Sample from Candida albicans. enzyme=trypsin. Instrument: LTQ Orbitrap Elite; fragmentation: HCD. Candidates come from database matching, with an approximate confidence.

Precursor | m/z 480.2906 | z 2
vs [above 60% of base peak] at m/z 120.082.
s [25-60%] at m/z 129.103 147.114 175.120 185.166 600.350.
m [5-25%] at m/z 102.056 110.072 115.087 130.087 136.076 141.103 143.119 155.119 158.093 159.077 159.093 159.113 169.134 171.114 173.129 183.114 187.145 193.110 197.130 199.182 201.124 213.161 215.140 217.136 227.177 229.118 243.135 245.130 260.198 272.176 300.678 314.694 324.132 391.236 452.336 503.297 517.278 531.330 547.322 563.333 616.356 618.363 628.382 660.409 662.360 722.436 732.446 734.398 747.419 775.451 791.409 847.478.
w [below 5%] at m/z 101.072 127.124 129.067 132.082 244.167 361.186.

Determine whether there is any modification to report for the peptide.
No.

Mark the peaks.
175.120,y1+ +R
503.297,y4+ +TIN
600.350,y5+ +P
300.678,y5++
747.419,y6+ +F
213.161,b2+ +VL
158.093,y1-NH3+
185.166,a2+
120.082,imm(F)

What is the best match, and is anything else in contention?
- VLFPTINR - 95%

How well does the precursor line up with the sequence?
m/z calculated: 480.2873. Resulting error: +6.9 ppm.

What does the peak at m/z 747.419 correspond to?
For m/z 747.419, the assignment is y6+: the last 6 residues (FPTINR), charge 1+.

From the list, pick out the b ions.
b2.